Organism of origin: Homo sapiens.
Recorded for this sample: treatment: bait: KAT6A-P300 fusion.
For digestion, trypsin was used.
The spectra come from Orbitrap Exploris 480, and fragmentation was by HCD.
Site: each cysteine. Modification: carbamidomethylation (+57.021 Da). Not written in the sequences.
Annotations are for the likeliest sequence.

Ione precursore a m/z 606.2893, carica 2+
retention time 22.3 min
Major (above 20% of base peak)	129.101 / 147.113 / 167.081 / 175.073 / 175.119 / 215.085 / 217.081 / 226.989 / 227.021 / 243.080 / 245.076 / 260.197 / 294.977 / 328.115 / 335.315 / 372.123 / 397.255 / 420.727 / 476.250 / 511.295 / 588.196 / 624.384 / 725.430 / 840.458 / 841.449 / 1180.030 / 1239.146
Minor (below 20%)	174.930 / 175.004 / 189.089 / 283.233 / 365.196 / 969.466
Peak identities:
* 147.11 = y1
* 260.20 = y2
* 397.26 = y3
* 511.30 = y4
* 624.38 = y5
* 725.43 = y6
* 840.46 = y7
* 243.08 = b2
* 372.12 = b3
* 588.20 = b5
* 129.10 = y1-H2O
* 476.25 = y8-H2O^2+
* 215.09 = a2
* 189.09 = internal DT-CO
* 217.08 = internal DT
* 245.08 = internal ED
* 365.20 = internal LNH
Possible identities: {"[Glu->pyro-Glu]-EMEDTLNHLK": "70%"}